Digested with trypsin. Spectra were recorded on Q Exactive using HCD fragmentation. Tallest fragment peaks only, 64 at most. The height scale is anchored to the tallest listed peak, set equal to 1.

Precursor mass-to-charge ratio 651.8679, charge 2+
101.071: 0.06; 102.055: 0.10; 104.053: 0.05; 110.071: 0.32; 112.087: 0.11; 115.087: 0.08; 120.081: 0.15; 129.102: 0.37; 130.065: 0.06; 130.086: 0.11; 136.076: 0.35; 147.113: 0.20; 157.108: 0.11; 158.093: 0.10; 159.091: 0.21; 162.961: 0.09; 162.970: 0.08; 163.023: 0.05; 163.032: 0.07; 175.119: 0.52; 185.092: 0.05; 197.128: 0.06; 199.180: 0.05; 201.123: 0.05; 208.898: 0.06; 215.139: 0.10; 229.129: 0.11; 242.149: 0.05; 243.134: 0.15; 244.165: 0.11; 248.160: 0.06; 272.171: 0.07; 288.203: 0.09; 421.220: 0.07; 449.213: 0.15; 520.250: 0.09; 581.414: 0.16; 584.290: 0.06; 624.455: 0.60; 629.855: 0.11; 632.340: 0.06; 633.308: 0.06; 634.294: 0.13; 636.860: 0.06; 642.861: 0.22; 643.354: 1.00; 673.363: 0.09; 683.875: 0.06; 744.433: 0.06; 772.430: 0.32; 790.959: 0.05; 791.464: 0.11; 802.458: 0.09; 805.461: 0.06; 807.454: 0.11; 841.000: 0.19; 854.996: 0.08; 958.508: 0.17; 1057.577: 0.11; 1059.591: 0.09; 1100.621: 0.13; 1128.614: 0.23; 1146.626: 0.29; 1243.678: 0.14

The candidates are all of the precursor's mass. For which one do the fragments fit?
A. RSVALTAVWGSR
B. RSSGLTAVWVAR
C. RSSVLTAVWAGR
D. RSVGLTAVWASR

B = RSSGLTAVWVAR. Matched b and y ions stand at 4 for A, 9 for B, 4 for C and 4 for D.

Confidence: 99%
Peak identities:
mz,ion
112.09,immonium R-NH3
157.11,y1-H2O
158.09,y1-NH3
159.09,immonium W
175.12,y1
229.13,y2-NH3
642.86,parent-H2O++
643.35,parent-NH3++
673.36,b7
744.43,a8
772.43,b8
802.46,y7
958.51,b9
1057.58,b10
1059.59,y10
1100.62,a11
1128.61,b11
1146.63,y11